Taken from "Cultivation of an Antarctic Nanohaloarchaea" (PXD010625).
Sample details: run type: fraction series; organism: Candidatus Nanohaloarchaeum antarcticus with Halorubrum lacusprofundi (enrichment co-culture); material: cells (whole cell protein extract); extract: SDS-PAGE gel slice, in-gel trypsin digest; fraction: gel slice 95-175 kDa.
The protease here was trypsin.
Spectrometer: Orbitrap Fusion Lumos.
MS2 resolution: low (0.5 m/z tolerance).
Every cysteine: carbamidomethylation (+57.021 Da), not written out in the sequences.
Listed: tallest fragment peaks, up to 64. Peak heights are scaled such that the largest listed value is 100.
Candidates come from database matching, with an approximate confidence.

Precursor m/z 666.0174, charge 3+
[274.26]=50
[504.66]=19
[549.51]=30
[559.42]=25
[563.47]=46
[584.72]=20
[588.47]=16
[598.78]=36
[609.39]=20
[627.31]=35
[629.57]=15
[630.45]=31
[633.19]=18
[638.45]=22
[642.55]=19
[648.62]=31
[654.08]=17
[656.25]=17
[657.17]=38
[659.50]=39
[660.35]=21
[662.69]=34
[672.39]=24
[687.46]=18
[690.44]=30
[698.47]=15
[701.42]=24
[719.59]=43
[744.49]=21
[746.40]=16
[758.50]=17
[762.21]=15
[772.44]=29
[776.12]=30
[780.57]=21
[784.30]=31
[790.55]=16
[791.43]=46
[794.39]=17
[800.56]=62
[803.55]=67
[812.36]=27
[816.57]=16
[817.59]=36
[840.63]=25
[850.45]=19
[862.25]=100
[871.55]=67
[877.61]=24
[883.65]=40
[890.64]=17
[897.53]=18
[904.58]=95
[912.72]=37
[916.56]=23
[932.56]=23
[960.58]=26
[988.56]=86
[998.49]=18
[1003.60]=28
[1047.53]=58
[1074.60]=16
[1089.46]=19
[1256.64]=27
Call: TAPFRDATGAHAGALLGDVR (99%)
Elemental formula: C86H138N28O27
Calculated monoisotopic mass: 1995.0286 Da
Cleavages seen: 10 of 19
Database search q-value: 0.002
Peak assignments:
y2 274.26
y10(2+) 504.66
y5 559.42
b11(2+) 563.47
b12(2+) 598.78
b13(2+) 627.31
b14-H2O(2+) 654.08
b14(2+) 662.69
y6 672.39
b15(2+) 719.59
b16(2+) 776.12
y16(2+) 790.55
y8 800.56
b18(2+) 862.25
y9 871.55
y18(2+) 912.72
b10 988.56